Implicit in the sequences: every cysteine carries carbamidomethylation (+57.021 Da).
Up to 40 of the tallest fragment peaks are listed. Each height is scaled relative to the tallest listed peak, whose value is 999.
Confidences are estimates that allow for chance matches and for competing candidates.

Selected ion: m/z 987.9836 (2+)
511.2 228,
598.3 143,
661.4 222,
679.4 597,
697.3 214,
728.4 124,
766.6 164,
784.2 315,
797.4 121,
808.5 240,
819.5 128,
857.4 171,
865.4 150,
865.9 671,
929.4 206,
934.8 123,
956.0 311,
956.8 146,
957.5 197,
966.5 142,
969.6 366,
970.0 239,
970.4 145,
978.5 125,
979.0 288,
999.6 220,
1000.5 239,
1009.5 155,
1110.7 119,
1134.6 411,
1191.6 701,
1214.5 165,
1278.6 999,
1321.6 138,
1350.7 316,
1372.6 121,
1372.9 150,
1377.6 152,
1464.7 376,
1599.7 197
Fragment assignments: 808.5 = y7+; 865.4 = y8+ +G; 966.5 = y9+ +T; 1134.6 = y11+ +PA; 1191.6 = y12+ +G; 1278.6 = y13+ +S; 1377.6 = y14+ +V; 1464.7 = y15+ +S; 797.4 = y16++ +E; 865.9 = y17++ +H; 511.2 = b4+; 598.3 = b5+ +S; 697.3 = b6+ +V; 784.2 = b7+ +S; 1009.5 = b10+ +GPA; 1599.7 = b16+; 679.4 = b6-H2O+; 1321.6 = b14-H2O+; 979.0 = precursor-H2O++
Best match: MIHESVSGPATGTAFLSNR 99%
Modified residues: none | Monoisotopic mass: 1973.9629 Da | Protein match: PSI domain-containing protein (AB1Y20_002843, A0AB34JA34) | Protein positions: 1573-1591 | Organism: Prymnesium parvum | Observed mass: 1973.953 Da | Order not shown by the fragments: M1-I2, P9-A10, T13-L16, S17-R19

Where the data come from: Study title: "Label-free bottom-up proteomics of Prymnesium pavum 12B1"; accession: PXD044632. Organism(s): Prymnesium parvum. The sample: strain: 12B1; material: lyophilized cell pellet; extract: tryptic peptides (urea/SDS lysate). For digestion, trypsin was used. Mass spectrometer: Orbitrap Fusion. Fragmentation method: CID. Fragment m/z values are accurate only to about 0.5.